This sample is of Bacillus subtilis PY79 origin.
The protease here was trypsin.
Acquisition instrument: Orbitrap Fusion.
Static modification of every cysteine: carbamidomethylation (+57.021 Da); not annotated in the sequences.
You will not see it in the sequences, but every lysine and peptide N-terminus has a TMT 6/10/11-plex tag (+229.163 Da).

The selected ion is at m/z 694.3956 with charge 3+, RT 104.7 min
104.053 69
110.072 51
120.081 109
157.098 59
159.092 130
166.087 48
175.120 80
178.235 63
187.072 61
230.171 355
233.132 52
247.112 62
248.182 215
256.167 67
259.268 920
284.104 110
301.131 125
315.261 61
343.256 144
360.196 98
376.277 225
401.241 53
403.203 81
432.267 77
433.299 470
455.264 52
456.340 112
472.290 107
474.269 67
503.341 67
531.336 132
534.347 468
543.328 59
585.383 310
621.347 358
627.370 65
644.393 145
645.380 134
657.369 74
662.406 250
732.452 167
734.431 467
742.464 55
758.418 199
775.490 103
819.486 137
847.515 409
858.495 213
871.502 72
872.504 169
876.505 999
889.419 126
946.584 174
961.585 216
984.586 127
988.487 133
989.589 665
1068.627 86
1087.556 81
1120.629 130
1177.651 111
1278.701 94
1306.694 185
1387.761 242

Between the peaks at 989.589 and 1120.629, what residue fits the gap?
Subtraction gives 131.040, which matches the residue mass of methionine (M) (131.040).

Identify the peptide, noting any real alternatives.
LLEFSGLMGELQTGK
Confidence: high

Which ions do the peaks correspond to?
| m/z | ion |
|---|---|
| 104.053 | Imm-M |
| 120.081 | Imm-F |
| 187.072 | internal GE |
| 230.171 | cleaved tag |
| 315.261 | a(1)+ |
| 343.256 | b(1)+ |
| 376.277 | y(1)+ |
| 433.299 | y(2)+ |
| 456.340 | b(2)+ |
| 534.347 | y(3)+ |
| 585.383 | b(3)+ |
| 644.393 | y(4)-H2O+ |
| 645.380 | y(4)-NH3+ |
| 662.406 | y(4)+ |
| 732.452 | b(4)+ |
| 775.490 | y(5)+ |
| 819.486 | b(5)+ |
| 858.495 | b(6)-H2O+ |
| 876.505 | b(6)+ |
| 989.589 | b(7)+ |
| 1120.629 | b(8)+ |
| 1177.651 | b(9)+ |
| 1278.701 | a(10)+ |
| 1306.694 | b(10)+ |

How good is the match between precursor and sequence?
The deviation from the calculated m/z of 694.3954 is +0.3 ppm.

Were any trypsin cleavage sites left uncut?
Zero.

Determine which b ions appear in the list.
b1, b2, b3, b4, b5, b6, b7, b8, b9 and b10.